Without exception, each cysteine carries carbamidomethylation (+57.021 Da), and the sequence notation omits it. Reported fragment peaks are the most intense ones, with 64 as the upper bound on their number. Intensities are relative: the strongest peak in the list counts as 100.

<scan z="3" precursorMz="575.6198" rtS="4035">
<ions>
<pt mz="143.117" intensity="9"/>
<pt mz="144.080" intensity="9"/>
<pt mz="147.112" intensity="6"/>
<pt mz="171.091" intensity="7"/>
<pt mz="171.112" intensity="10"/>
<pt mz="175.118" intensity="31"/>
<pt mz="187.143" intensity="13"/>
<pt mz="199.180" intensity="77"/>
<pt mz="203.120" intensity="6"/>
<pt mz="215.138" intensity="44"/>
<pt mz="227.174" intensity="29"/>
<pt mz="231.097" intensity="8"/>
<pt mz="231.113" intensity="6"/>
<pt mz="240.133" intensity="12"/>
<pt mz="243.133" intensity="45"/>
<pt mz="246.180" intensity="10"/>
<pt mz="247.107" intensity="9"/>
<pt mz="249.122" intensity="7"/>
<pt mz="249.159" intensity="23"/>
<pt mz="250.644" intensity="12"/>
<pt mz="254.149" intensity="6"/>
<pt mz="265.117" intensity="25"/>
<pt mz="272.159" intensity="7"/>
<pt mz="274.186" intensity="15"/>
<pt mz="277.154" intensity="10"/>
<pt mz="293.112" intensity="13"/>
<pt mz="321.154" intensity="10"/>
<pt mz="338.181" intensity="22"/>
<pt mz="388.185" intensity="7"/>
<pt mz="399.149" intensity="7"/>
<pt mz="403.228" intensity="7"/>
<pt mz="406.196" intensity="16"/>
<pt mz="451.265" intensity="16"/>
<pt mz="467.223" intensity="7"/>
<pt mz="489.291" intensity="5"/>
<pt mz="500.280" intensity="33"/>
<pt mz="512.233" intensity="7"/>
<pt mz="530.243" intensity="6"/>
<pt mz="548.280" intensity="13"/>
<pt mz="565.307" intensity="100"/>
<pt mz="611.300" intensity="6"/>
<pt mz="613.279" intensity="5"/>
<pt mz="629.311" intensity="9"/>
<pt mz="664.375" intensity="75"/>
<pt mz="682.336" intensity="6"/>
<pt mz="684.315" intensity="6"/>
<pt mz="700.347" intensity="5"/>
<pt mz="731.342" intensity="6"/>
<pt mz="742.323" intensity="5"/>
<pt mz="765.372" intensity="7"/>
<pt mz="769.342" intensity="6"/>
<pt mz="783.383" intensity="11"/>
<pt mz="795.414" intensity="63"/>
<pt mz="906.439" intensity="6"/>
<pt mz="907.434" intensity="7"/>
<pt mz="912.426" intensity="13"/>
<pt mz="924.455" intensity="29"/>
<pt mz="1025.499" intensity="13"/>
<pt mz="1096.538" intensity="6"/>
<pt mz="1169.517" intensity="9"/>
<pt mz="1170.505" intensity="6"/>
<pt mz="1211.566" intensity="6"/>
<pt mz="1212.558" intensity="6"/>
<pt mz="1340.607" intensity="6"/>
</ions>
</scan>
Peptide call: VATLEDATEMVNLYR
Probability: 99%
PTMs: none
Calculated monoisotopic mass: 1723.8451 Da
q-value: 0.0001
Precursor neutral mass: 1723.838 Da
What each peak is: 565.31 y4, 664.38 y5, 795.41 y6, 243.13 int LE, 215.14 int TL, 175.12 y1, 924.46 y7, 249.16 int LY-CO, 338.18 y2, 451.27 y3, 187.14 int TL-CO, 1025.50 y8, 912.43 b9-H2O, 548.28 y4-NH3, 783.38 b8-H2O, 171.11 b2, 277.15 int LY, 321.15 y2-NH3, 629.31 b6, 143.12 a2, 231.10 int TE, 272.16 b3, 907.43 y7-NH3, 682.34 b7-H2O, 906.44 y7-H2O, 1211.57 y10, 611.30 b6-H2O, 1340.61 y11, 254.15 b3-H2O, 1096.54 y9, 700.35 b7

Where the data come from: Peptides were generated by digestion with trypsin. Peptides were fragmented with HCD and the spectra were recorded on Orbitrap Fusion Lumos.